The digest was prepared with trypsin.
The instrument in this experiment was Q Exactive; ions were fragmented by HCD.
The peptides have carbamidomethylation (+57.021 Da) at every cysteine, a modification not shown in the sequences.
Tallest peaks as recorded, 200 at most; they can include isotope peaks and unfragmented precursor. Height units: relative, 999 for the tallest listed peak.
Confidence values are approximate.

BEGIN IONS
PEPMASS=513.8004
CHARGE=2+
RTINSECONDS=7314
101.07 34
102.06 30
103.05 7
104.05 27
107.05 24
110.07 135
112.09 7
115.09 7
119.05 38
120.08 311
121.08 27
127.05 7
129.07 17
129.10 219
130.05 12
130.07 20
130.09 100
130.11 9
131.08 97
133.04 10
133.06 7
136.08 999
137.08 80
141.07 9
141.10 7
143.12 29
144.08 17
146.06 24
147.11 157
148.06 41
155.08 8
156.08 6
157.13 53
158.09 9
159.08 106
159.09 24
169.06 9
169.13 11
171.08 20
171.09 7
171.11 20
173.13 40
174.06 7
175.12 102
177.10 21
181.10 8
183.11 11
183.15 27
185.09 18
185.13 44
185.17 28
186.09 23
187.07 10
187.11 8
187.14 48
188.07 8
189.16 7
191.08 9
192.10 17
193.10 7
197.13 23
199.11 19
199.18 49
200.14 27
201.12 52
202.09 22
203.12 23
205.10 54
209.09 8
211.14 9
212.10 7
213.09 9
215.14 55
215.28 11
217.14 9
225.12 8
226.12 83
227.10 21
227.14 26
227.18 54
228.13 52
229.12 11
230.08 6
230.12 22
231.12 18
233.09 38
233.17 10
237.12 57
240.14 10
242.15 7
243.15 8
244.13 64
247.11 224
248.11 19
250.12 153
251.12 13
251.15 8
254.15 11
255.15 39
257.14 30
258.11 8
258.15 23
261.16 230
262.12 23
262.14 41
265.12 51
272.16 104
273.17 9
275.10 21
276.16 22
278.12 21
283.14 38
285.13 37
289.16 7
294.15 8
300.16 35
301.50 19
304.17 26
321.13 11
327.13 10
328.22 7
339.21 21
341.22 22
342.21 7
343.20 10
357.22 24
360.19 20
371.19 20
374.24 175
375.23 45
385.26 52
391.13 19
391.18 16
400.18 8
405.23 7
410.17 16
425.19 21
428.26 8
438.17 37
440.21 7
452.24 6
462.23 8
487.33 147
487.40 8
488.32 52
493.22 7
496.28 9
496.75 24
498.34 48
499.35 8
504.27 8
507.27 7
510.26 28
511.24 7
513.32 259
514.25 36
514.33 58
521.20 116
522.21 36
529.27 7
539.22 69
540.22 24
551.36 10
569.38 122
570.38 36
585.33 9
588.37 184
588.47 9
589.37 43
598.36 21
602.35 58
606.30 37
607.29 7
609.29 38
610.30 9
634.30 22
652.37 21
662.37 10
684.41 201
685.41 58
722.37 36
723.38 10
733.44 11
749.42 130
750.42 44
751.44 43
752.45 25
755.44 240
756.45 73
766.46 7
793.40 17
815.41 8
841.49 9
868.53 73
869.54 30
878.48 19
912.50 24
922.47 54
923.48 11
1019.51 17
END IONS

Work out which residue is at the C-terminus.
Arginine (R)

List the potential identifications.
SALADALLPR (confidence 0.99)

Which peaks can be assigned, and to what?
175.12 y1, 385.26 y3, 498.34 y4, 569.38 y5, 684.41 y6, 868.53 y8, 159.08 b2, 272.16 b3, 343.20 b4, 755.44 b8, 158.09 y1-NH3, 255.15 y2-NH3, 141.07 b2-H2O, 254.15 b3-H2O, 440.21 b5-H2O, 511.24 b6-H2O, 131.08 a2, 112.09 Imm-R-NH3, 273.17 b3 M+1, 499.35 y4 M+1, 570.38 y5 M+1, 685.41 y6 M+1, 756.45 b8 M+1, 869.54 y8 M+1

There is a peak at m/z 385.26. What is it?
At m/z 385.26 the ion is y3, which denotes the last 3 residues (LPR), charge 1+.

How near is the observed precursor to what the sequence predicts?
Error in ppm: -0.7 (calculated m/z 513.8007).

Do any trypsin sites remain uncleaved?
Zero.